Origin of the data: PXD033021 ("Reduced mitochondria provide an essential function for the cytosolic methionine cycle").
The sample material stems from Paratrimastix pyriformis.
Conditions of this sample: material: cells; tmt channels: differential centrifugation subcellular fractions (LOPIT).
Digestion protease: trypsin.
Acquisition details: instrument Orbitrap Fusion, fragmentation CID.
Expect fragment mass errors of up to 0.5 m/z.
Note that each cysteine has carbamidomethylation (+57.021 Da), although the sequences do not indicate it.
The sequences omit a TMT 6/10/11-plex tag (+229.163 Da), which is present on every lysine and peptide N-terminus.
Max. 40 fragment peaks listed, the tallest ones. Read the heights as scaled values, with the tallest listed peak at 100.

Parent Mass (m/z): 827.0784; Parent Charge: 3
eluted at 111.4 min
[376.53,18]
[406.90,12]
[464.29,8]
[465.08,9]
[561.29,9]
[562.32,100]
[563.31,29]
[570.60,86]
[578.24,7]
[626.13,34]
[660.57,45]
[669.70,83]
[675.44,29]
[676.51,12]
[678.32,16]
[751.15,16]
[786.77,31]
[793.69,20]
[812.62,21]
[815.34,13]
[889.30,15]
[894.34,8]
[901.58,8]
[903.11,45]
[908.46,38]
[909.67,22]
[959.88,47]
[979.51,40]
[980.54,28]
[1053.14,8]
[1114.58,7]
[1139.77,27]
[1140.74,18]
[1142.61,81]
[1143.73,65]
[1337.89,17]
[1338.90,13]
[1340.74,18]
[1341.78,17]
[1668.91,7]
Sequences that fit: {"LYGDDDAYPTPDDHIWK": "99%"}
Molecular formula: C108[13C]8H165N23[15N]2O35
Bond coverage: 11 of 16
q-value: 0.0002
Source protein: EGF-like domain-containing protein (PAPYR_5067, A0ABQ8UM10)
Position in protein: 272-288
Residues the ladder does not order: L1-D4, P9-T10, P11-D12
Annotation:
376.53  y(1)+
562.32  y(2)+
675.44  y(3)+
812.62  y(4)+
406.90  y(4)++
464.29  y(5)++
1139.77  y(7)+
570.60  y(7)++
1337.89  y(9)+
669.70  y(9)++
751.15  y(10)++
786.77  y(11)++
901.58  y(13)++
678.32  b(4)+
793.69  b(5)+
908.46  b(6)+
979.51  b(7)+
1142.61  b(8)+
1340.74  b(10)+
903.11  b(14)++
959.88  b(15)++
1668.91  y(12)-H2O+
1114.58  a(8)+
660.57  y(9)-H2O++ or b(4)-H2O+
676.51  y(3)+ iso1
980.54  b(7)+ iso1
1140.74  y(7)+ iso1
1143.73  b(8)+ iso1
1338.90  y(9)+ iso1
1341.78  b(10)+ iso1